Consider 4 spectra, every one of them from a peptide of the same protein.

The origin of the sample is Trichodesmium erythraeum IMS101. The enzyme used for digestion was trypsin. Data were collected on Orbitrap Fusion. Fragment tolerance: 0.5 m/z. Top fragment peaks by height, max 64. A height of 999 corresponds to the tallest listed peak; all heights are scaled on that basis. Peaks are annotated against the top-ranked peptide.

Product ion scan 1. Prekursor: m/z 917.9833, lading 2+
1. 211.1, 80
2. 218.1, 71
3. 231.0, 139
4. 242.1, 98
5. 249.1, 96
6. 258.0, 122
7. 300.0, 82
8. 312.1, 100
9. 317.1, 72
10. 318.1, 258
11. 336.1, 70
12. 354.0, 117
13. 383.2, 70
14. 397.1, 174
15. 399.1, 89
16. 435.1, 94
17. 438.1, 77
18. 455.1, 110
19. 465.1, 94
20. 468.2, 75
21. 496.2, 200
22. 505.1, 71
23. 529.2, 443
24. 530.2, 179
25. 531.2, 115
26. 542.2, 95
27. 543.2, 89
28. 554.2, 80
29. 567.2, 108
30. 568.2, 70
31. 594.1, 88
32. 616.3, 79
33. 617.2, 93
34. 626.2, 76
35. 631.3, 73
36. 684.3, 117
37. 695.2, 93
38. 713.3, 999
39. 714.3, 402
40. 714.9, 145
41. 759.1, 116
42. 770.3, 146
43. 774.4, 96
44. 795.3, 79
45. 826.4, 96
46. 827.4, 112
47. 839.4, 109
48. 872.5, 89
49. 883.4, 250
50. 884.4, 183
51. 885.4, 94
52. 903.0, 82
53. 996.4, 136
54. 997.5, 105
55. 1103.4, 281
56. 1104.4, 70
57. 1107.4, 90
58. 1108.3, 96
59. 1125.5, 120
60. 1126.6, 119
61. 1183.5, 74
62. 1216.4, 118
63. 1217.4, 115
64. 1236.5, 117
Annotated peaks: 218.1 -> y(2) +AK, 317.1 -> y(3) +V, 529.2 -> y(5) +PD, 616.3 -> y(6) +S, 713.3 -> y(7) +P, 826.4 -> y(8) +L, 883.4 -> y(9) +G, 996.4 -> y(10) +L, 1125.5 -> y(11) +E, 249.1 -> b(2) +FT, 336.1 -> b(3) +S, 839.4 -> b(7), 1236.5 -> y(12)-NH3, 231.0 -> b(2)-H2O, 318.1 -> b(3)-H2O, 465.1 -> b(4)-H2O, 455.1 -> a(4), 554.2 -> a(5), 530.2 -> y(5) iso1, 714.3 -> y(7) iso1, 884.4 -> y(9) iso1, 997.5 -> y(10) iso1
Likeliest peptide: FTSFVQELGLPSPDVAK
Estimated probability: 0.99

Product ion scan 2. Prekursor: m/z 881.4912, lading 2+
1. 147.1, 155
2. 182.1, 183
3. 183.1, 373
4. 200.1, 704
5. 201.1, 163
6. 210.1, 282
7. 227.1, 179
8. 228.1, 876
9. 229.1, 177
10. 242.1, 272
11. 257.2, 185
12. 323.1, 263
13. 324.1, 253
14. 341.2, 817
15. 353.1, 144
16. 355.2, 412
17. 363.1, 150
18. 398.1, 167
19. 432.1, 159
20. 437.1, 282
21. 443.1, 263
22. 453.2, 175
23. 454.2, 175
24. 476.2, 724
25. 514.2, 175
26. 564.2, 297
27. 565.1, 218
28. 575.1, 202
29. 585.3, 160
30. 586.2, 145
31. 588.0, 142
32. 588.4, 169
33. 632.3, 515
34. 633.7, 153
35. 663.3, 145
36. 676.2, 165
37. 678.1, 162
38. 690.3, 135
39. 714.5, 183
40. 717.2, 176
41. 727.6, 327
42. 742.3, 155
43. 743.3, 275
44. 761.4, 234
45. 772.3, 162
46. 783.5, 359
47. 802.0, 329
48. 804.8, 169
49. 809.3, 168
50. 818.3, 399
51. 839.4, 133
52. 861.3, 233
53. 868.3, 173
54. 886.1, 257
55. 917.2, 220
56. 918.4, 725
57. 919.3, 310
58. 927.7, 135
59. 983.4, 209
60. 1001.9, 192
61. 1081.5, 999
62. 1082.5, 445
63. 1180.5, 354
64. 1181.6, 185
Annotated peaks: 147.1 -> y(1) +K, 363.1 -> y(3) +TD, 476.2 -> y(4) +L, 632.3 -> y(6) +GV, 861.3 -> y(8) +TQ, 918.4 -> y(9) +G, 1081.5 -> y(10) +Y, 1180.5 -> y(11) +V, 228.1 -> b(2) +QV, 341.2 -> b(3) +L, 742.3 -> y(7)-H2O, 743.3 -> y(7)-NH3, 210.1 -> b(2)-H2O, 323.1 -> b(3)-H2O, 564.2 -> b(5)-H2O, 663.3 -> b(6)-H2O, 200.1 -> a(2), 919.3 -> y(9) iso1, 1082.5 -> y(10) iso1, 1181.6 -> y(11) iso1
Likeliest peptide: QVLLQVYGTQGVLTDK
Estimated probability: 0.99

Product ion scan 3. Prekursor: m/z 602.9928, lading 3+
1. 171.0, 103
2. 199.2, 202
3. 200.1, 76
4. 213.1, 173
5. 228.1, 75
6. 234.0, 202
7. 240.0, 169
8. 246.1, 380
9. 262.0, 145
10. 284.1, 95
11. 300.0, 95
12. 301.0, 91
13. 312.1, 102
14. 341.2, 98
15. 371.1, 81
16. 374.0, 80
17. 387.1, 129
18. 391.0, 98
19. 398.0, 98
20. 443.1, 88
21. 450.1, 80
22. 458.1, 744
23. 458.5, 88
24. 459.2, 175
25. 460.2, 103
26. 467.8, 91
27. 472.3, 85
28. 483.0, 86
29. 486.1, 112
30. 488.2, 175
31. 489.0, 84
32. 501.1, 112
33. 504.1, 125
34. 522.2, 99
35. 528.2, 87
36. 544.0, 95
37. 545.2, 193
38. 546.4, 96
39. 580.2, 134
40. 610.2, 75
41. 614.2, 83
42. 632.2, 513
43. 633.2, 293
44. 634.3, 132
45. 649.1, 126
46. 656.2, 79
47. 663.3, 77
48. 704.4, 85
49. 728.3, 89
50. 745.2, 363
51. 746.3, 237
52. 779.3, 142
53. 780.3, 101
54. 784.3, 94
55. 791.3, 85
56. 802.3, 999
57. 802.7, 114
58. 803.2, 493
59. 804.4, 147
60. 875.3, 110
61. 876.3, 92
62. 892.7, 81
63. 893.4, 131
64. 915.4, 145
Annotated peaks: 246.1 -> y(2) +VK, 458.1 -> y(4) +PD, 545.2 -> y(5) +S, 632.2 -> y(6) +S, 802.3 -> y(8) +GL, 915.4 -> y(9) +L, 791.3 -> y(14)(2+), 341.2 -> b(3) +LIN, 488.2 -> b(4) +F, 228.1 -> y(2)-H2O, 528.2 -> y(5)-NH3, 614.2 -> y(6)-H2O, 875.3 -> b(7)-NH3, 199.2 -> a(2), 728.3 -> b(6)-NH3 or y(7)-NH3, 745.2 -> y(7) or b(6)
Likeliest peptide: LINFEQFLGLSSPDVK
Estimated probability: 0.99

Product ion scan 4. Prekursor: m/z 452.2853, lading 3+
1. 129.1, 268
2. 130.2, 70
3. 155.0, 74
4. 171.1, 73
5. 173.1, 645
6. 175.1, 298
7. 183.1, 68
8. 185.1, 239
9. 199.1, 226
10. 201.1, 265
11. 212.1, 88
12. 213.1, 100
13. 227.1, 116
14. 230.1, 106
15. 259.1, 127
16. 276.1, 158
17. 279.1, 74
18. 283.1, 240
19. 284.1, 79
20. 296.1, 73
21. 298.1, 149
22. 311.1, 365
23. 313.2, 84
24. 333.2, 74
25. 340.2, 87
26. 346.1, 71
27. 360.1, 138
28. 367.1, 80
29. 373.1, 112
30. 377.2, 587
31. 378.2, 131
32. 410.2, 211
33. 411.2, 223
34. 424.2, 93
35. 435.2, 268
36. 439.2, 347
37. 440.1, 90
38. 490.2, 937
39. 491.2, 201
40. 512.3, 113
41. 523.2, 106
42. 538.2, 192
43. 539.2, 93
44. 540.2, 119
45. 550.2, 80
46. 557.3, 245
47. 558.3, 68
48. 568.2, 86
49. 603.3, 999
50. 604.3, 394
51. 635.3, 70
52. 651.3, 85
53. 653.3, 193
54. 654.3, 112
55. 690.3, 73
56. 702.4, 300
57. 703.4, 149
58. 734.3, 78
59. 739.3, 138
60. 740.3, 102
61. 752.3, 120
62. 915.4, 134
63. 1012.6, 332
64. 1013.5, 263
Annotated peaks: 175.1 -> y(1) +R, 276.1 -> y(2) +T, 377.2 -> y(3) +T, 490.2 -> y(4) +I, 603.3 -> y(5) +L, 702.4 -> y(6) +V, 915.4 -> y(9) +GGV, 1012.6 -> y(10) +P, 653.3 -> b(7), 752.3 -> b(8) +V, 540.2 -> b(11)(2+) +LIT, 259.1 -> y(2)-NH3, 360.1 -> y(3)-NH3, 635.3 -> b(7)-H2O, 734.3 -> b(8)-H2O, 424.2 -> b(9)-H2O(2+), 378.2 -> y(3) iso1, 491.2 -> y(4) iso1, 604.3 -> y(5) iso1, 703.4 -> y(6) iso1, 1013.5 -> y(10) iso1
Likeliest peptide: ITKPGGVVLITTR
Estimated probability: 0.99

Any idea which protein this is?
Methyltransferase type 11 (Tery_1479, Q115Q6).